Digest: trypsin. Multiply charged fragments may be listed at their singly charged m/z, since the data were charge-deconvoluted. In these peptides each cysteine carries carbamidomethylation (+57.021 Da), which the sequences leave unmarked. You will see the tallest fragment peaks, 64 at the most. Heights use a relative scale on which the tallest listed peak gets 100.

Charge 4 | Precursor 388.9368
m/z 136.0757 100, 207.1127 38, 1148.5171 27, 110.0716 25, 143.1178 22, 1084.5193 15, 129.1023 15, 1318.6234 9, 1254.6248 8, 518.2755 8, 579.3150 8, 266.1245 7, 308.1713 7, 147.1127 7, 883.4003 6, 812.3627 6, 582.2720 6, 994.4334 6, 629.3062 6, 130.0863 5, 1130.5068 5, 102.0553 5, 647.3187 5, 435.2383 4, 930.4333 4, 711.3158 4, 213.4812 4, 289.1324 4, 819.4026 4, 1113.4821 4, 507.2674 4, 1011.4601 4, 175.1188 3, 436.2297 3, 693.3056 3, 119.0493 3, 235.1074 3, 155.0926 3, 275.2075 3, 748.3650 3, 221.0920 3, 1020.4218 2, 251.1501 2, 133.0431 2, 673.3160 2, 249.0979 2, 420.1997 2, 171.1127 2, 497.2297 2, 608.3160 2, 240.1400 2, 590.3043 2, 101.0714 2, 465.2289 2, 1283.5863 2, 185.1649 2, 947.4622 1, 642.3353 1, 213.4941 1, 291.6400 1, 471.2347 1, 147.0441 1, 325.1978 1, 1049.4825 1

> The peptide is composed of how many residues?
The peptide has 13 residues.

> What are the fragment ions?
147.1127 (y1+), 275.2075 (y2+), 435.2383 (y3+), 582.2720 (y4+), 291.6400 (y4++), 711.3158 (y5+), 812.3627 (y6+), 883.4003 (y7+), 1011.4601 (y8+), 1148.5171 (y9+), 1318.6234 (y11+), 235.1074 (b2+), 129.1023 (y1-H2O+), 130.0863 (y1-NH3+), 518.2755 (y4-CH4SO+), 647.3187 (y5-CH4SO+), 693.3056 (y5-H2O+), 748.3650 (y6-CH4SO+), 819.4026 (y7-CH4SO+), 947.4622 (y8-CH4SO+), 994.4334 (y8-NH3+), 497.2297 (y8-H2O++), 1084.5193 (y9-CH4SO+), 1130.5068 (y9-H2O+), 1254.6248 (y11-CH4SO+), 207.1127 (a2+), 143.1178 (internal GI-CO), 171.1127 (internal GI), 221.0920 (internal YG), 251.1501 (internal IH), 266.1245 (internal HQ), 289.1324 (internal CK), 308.1713 (internal GIH), 436.2297 (internal GIHQ), 471.2347 (internal YGIH), 101.0714 (immonium Q), 102.0553 (immonium E), 110.0716 (immonium H), 133.0431 (immonium C(cam)), 136.0757 (immonium Y)

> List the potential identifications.
AYGIHQATEM(+15.99)CKK (0.99)

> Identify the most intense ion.
The ion immonium Y accounts for m/z 136.0757: the immonium ion of tyrosine.

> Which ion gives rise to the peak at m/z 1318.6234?
m/z 1318.6234 corresponds to y11+, i.e. the last 11 residues (GIHQATEMCKK), charge 1+.